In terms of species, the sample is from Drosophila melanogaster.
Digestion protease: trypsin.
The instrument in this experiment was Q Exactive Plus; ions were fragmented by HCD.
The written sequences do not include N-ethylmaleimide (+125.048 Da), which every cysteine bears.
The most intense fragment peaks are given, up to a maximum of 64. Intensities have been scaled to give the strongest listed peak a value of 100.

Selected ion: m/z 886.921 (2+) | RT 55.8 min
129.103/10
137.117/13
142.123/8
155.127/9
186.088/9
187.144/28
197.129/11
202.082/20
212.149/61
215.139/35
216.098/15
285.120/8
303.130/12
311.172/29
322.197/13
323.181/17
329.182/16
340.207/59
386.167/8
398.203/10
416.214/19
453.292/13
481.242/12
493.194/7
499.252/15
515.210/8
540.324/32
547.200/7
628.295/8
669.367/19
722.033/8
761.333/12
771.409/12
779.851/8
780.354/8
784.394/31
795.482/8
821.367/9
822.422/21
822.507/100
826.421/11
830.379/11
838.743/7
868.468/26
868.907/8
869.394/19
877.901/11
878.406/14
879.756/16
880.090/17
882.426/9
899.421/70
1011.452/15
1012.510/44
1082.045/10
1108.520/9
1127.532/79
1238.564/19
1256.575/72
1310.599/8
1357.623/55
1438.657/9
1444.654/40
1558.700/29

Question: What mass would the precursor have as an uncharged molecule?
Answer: 1771.827 Da [(m/z − 1.00728) × 2].

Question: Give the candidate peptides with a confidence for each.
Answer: ITNSTEDLDDESIQGK[Label:13C(6)15N(2)]
Estimated probability: 99%

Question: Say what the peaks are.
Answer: 155.13 = y1 | 212.15 = y2 | 340.21 = y3 | 453.29 = y4 | 540.32 = y5 | 669.37 = y6 | 784.39 = y7 | 899.42 = y8 | 1012.51 = y9 | 1127.53 = y10 | 1256.58 = y11 | 1357.62 = y12 | 1444.65 = y13 | 1558.70 = y14 | 779.85 = y14^2 | 830.38 = y15^2 | 215.14 = b2 | 329.18 = b3 | 416.21 = b4 | 761.33 = b7 | 137.12 = y1-18 | 322.20 = y3-18 | 323.18 = y3-17 | 1238.56 = y11-18 | 821.37 = y15-18^2 | 197.13 = b2-18 | 311.17 = b3-18 | 398.20 = b4-18 | 499.25 = b5-18 | 628.30 = b6-18 | 187.14 = a2 | 878.41 = prec-17^2 | 186.09 = internal QG | 202.08 = internal NS | 216.10 = internal TN | 285.12 = internal TNS-18 | 303.13 = internal TNS | 780.35 = y14^2 13C